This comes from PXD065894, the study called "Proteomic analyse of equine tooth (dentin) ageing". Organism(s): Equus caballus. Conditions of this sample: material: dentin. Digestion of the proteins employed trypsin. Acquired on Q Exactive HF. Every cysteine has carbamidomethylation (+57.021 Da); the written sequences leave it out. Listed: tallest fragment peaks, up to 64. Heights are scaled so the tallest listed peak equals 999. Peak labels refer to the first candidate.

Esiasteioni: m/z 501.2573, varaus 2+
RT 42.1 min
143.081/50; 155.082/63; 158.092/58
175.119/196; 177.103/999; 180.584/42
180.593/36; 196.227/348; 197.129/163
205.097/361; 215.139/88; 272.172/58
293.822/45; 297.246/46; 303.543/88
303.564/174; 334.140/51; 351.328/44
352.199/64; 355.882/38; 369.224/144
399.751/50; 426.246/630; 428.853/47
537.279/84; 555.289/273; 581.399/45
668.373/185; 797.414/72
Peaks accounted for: 175.119 = y1 +R, 272.172 = y2 +P, 369.224 = y3 +P, 426.246 = y4 +G, 555.289 = y5 +Q[Deamidated], 668.373 = y6 +I, 797.414 = y7 +Q[Deamidated], 205.097 = b2 +GF, 334.140 = b3 +Q[Deamidated], 158.092 = y1-17, 352.199 = y3-17, 177.103 = a2, 155.082 = GP internal
Best match: GFQ[Deamidated]IQ[Deamidated]GPPR
Conf.: 99%
Could also be: nothing close
Monoisotopic mass: 1000.4978 Da
Share of listed intensity explained: 69%
Cleavages seen: 7 of 8
Protein's organism: Equus caballus
Stretches of unproven order: G1-F2